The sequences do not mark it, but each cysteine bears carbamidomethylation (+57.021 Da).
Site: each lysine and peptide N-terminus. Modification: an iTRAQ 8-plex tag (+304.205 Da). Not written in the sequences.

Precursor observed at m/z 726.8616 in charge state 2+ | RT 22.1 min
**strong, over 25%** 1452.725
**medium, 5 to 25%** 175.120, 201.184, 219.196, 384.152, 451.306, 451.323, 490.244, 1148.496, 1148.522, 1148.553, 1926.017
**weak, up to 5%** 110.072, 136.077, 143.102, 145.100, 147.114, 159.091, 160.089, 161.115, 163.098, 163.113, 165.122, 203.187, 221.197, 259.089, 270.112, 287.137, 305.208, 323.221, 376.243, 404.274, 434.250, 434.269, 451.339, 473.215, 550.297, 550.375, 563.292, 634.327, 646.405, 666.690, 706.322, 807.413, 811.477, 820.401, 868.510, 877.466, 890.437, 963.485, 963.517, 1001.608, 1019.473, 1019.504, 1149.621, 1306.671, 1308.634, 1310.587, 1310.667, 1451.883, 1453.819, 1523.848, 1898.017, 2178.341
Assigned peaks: y1 +R (175.120); y3 +WE (490.244); y5 +SE (706.322); y7 +AL (890.437); y8 +E (1019.473); b1 +E (434.250); b2 +E (563.292); b3 +A (634.327); b6 +LSE (963.485); y2-NH3 (287.137); y3-NH3 (473.215); prec (1452.725); imm. W (159.091)
Rank 1: EEALSEWER (0.80)
Measured neutral mass: 1451.709 Da

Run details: The sample is from Arachis hypogaea. Conditions of this sample: run type: fraction series; material: shell; extract: high-pH reversed-phase peptide fraction; itraq channels: mixed treatment conditions. Digested with trypsin. The mass spectrometer was TripleTOF 5600.